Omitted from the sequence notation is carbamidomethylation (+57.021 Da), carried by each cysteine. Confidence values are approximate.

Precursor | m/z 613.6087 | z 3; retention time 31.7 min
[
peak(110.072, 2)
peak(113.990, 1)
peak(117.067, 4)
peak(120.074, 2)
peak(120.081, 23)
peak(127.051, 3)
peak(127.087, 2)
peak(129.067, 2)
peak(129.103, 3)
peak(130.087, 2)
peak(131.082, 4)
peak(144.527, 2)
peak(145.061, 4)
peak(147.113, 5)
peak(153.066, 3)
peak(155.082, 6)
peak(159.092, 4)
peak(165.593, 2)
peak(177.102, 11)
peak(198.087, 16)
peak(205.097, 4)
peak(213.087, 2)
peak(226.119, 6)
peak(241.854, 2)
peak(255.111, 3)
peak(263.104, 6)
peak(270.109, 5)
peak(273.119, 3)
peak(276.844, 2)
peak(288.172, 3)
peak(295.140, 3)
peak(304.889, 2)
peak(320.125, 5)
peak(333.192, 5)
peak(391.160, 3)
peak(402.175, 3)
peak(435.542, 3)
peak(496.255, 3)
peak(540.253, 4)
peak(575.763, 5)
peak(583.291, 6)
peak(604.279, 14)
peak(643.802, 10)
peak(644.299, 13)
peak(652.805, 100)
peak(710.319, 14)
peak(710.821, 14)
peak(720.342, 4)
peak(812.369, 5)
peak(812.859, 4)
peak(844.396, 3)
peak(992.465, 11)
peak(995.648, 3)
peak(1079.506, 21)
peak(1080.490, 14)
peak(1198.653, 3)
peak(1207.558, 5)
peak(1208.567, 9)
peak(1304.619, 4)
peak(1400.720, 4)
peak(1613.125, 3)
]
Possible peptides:
1) GSAGFDPGASGSQHSYWK (very high)
Modified residues: none; Molecular formula: C81H111N23O27; Monoisotopic mass: 1837.8020 Da; Share of listed intensity explained: 83%; Bonds covered: 14 of 17; Protein: DnaJ homolog subfamily A member 3, mitochondrial (DNAJA3, Q96EY1); Residues: 158-175; Taxon: Homo sapiens; Measured neutral mass: 1837.804 Da; Order taken from the database: G1-S2, G11-Q13
Peaks accounted for: 110.07 Imm-H; 117.07 a2; 120.08 Imm-F; 127.05 b2-H2O; 127.09 internal PG-CO; 129.07 internal AG; 129.10 y1-H2O; 130.09 y1-NH3; 145.06 b2; 147.11 y1; 155.08 internal PG; 159.09 Imm-W; 177.10 internal GF-CO; 198.09 b3-H2O; 205.10 internal GF; 213.09 internal DP; 226.12 internal PGA; 255.11 b4-H2O; 263.10 internal FD; 270.11 internal DPG; 273.12 b4; 320.13 internal GFD; 333.19 y2; 391.16 internal AGFD; 402.18 b5-H2O; 496.26 y3; 540.25 y9(2+); 575.76 y10(2+); 583.29 y4; 604.28 y11(2+); 643.80 y12-H2O(2+); 644.30 y12-NH3(2+); 652.81 y12(2+); 710.32 y13(2+); 710.82 y13(2+) M+1; 720.34 y5; 812.37 y15(2+); 992.47 y8; 1079.51 y9; 1207.56 y11; 1304.62 y12

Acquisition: The sample was taken from Homo sapiens. MS2 fragmentation method: HCD.